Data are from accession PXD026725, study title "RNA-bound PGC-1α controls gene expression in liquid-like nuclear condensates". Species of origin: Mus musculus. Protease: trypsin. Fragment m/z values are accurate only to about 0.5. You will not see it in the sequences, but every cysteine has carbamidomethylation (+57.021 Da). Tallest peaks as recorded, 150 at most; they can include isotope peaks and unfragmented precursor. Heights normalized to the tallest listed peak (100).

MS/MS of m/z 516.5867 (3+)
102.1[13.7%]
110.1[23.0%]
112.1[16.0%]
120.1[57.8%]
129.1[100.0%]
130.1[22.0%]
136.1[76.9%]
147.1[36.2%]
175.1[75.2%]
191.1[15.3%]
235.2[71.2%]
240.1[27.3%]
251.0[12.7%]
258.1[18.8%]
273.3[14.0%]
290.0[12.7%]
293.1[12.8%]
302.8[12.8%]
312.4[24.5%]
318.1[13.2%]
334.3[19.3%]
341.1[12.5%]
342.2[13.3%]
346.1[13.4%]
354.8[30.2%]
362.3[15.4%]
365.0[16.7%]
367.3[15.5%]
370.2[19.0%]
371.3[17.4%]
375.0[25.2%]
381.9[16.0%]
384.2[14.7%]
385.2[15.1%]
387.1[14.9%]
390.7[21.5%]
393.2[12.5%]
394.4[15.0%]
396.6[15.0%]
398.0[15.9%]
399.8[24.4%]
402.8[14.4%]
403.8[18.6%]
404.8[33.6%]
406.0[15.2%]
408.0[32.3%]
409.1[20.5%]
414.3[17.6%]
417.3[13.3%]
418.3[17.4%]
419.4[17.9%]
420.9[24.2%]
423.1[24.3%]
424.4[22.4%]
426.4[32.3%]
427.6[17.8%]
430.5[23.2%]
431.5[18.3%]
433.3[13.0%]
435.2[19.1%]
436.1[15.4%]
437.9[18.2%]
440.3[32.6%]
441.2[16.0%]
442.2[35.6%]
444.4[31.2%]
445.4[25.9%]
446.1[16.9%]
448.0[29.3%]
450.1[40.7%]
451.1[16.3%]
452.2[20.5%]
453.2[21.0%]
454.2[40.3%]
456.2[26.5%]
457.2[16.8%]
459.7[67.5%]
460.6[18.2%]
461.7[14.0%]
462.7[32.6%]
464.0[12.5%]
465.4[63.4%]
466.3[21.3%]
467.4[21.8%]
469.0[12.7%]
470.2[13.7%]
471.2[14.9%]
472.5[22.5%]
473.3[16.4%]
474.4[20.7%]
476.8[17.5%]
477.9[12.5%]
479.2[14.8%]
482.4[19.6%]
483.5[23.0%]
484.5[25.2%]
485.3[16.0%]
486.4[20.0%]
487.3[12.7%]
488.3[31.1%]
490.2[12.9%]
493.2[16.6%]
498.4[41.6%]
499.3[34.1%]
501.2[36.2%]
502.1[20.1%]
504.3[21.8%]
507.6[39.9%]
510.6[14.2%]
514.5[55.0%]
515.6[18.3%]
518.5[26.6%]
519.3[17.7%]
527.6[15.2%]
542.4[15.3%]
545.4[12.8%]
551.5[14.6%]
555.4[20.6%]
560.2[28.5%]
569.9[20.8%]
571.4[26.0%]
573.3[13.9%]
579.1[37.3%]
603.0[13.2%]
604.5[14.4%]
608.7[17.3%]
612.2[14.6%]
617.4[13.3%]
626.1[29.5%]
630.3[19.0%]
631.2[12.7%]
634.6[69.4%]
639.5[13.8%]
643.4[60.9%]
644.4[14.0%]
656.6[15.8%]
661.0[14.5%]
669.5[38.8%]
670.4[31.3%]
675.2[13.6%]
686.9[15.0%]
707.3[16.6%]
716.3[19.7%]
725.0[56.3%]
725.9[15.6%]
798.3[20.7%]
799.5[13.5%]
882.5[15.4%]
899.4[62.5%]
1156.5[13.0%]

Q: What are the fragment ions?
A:
175.1 → y1+ +R
312.4 → y2+ +H
440.3 → y3+ +K
555.4 → y4+ +D
669.5 → y5+ +N
798.3 → y6+ +E
399.8 → y6++
899.4 → y7+ +T
450.1 → y7++
514.5 → y8++ +K
1156.5 → y9+ +E
579.1 → y9++
643.4 → y10++ +E
725.0 → y11++ +Y
235.2 → a2+
110.1 → imm. H
136.1 → imm. Y

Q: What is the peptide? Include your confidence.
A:
1) VYEEKTENDKHR (99%)

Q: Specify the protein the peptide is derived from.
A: Mitochondrial transcription rescue factor 1 (Mtres1, Q9CQF4), residues 211 to 222.